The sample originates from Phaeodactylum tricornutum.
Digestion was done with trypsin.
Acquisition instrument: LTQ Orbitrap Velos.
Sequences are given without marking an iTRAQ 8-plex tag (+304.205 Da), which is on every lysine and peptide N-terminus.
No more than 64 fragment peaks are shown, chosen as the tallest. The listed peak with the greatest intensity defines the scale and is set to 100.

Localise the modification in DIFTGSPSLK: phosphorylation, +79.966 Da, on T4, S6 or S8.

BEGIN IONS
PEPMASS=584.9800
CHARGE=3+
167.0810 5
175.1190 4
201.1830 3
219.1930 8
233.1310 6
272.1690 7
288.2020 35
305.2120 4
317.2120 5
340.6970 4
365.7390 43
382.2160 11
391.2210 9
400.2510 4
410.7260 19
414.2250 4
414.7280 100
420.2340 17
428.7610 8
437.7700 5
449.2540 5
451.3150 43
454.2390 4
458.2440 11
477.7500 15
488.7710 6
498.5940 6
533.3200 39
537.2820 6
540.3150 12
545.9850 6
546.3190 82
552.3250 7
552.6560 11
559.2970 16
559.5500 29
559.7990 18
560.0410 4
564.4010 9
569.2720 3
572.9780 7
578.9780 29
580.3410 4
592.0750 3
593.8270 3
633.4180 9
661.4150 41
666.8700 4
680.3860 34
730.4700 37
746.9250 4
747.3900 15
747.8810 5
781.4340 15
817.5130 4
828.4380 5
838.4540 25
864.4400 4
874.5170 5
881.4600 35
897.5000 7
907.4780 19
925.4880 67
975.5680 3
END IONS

Ion evidence (y4++ at 414.7280, y4 at 828.4380 and b6 at 925.4880) fits S8, not S6. Supporting ion data: y4++ at 414.7280, b5 at 838.4540 and b6 at 925.4880. Fit: S8, not T4. The site is S8: DIFTGSPS[Phospho]LK.

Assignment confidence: strong, 90%
Peak identities:
451.3150	y1
564.4010	y2
828.4380	y4
414.7280	y4++
458.2440	y5++
537.2820	y7++
420.2340	b1
533.3200	b2
680.3860	b3
781.4340	b4
838.4540	b5
925.4880	b6
633.4180	y3-H3PO4
317.2120	y3-H3PO4++
730.4700	y4-H3PO4
365.7390	y4-H3PO4++
874.5170	y6-H3PO4
437.7700	y6-H3PO4++
477.7500	y6-H2O++
975.5680	y7-H3PO4
907.4780	b6-H2O
552.3250	parent-H3PO4+++
578.9780	parent-H2O+++
305.2120	intact tag
552.6560	parent-H3PO4+++ isotope